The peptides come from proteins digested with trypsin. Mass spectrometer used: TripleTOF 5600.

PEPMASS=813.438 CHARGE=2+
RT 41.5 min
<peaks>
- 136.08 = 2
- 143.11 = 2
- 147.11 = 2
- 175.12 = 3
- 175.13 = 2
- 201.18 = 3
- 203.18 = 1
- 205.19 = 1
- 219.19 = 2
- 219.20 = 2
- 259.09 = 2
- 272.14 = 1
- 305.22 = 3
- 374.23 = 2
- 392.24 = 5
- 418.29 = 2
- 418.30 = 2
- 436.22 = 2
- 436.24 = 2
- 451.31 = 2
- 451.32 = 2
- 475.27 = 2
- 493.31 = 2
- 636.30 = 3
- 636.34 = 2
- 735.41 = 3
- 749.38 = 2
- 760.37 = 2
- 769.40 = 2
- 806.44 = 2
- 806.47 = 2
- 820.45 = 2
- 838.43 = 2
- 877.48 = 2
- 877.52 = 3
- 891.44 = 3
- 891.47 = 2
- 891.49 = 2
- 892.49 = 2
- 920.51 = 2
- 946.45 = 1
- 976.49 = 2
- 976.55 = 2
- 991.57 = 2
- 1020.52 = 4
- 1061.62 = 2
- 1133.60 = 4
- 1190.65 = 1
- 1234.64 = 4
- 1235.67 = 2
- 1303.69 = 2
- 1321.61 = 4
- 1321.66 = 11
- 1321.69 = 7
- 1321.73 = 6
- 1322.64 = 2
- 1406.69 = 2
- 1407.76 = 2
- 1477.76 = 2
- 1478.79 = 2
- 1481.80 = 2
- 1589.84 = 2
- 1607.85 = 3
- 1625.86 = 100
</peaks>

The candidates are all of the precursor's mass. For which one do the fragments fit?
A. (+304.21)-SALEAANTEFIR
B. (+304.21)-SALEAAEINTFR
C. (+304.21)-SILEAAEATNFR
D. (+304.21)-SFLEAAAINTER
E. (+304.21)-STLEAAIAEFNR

E fits best. b and y ions matched in the spectrum: 3 for A, 3 for B, 5 for C, 3 for D and 14 for E.

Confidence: 0.99
Ions assigned:
1625.86: precursor
392.24: b1
1133.60: y10
1020.52: y9
1234.64: y11
636.30: y5
735.41: b4
175.12: y1
891.47: y8
1061.62: b8
877.48: b6
749.38: y6
475.27: b2-H2O
436.22: y3
806.47: b5
272.14: y2-NH3
1190.65: b9